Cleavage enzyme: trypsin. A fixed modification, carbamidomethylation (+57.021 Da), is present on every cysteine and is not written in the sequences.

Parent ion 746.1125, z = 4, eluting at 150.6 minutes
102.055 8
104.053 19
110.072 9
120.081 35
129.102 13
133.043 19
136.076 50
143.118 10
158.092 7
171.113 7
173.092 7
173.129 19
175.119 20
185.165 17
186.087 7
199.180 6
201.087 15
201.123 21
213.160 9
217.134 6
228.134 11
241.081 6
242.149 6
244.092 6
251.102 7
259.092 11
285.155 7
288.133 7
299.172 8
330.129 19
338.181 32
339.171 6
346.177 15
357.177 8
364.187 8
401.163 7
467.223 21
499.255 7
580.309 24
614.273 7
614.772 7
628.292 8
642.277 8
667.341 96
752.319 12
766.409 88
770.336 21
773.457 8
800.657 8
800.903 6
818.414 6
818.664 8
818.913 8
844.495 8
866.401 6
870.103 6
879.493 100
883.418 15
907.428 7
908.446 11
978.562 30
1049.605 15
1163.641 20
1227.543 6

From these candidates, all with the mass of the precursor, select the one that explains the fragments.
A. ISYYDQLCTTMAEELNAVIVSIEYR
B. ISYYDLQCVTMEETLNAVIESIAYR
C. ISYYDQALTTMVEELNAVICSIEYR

Option: A; peptide: ISYYDQLCTTMAEELNAVIVSIEYR. b and y ions with a match: 15 for A, 6 for B and 9 for C.

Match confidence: 99%
Peak identities: y7 879.493 | y5 667.341 | y6 766.409 | imm Y 136.076 | y2 338.181 | y8 978.562 | y4 580.309 | b6 770.336 | b2 201.123 | y3 467.223 | y10 1163.641 | y1 175.119 | imm C(cam) 133.043 | AEE internal 330.129 | imm M 104.053 | a2 173.129 | VI-CO internal 185.165 | b7 883.418 | b3-H2O 346.177 | y9 1049.605 | AE internal 201.087 | b6-H2O 752.319 | EE internal 259.092 | LN internal 228.134 | AV-CO internal 143.118 | VI internal 213.160 | imm E 102.055 | DQL internal 357.177 | b3 364.187 | LNA internal 299.172 | b5 642.277 | AE-CO internal 173.092 | NA internal 186.087 | AV internal 171.113 | NAV internal 285.155 | SY internal 251.102 | y1-NH3 158.092 | b10-H2O 1227.543 | QL internal 242.149 | DQ internal 244.092 | EE-H2O internal 241.081 | b7-NH3 866.401